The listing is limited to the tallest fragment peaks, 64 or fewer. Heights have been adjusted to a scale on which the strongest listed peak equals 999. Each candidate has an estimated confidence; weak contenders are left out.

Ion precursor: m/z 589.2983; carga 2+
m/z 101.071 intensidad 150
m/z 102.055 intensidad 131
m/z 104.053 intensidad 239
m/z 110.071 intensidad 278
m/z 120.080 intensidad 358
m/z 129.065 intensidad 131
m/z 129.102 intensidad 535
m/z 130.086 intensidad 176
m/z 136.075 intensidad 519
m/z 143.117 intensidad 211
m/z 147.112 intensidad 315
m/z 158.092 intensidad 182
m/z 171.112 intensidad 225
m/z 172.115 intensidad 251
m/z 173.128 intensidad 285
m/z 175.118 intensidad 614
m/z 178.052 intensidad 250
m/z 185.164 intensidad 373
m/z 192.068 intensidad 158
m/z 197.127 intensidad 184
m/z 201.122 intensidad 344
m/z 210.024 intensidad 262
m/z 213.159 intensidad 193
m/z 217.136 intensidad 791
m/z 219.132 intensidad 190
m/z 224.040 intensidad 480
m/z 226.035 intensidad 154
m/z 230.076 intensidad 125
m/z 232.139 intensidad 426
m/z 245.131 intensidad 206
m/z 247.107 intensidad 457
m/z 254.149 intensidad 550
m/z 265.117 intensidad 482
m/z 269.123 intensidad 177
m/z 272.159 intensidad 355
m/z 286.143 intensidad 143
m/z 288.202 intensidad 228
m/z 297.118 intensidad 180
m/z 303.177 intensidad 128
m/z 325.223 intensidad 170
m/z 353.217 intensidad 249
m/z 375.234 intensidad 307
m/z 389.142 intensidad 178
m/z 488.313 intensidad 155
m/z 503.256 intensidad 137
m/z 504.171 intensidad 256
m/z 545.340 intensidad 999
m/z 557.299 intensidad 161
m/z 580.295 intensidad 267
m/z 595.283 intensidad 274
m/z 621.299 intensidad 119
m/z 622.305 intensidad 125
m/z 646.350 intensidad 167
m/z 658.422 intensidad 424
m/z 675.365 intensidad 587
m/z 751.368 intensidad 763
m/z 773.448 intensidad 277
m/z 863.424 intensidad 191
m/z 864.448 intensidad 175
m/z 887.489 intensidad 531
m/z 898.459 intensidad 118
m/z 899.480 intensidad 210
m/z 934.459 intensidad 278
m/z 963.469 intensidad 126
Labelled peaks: 751.368 y7, 175.118 y1, 232.139 y2, 120.080 imm. F, 595.283 y5, 580.295 precursor-H2O++, 158.092 a2, 297.118 b4-NH3, 864.448 y8, 101.071 a1
Sequence: QGGAIGVFTDGR (prob. 90%)
Chemical formula: C50H80N16O17; Theoretical neutral mass: 1176.5887 Da; Precursor error: -5.7 ppm; Measured neutral mass: 1176.582 Da

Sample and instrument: The proteins underwent trypsin digestion. For these measurements the instrument was Q Exactive HF.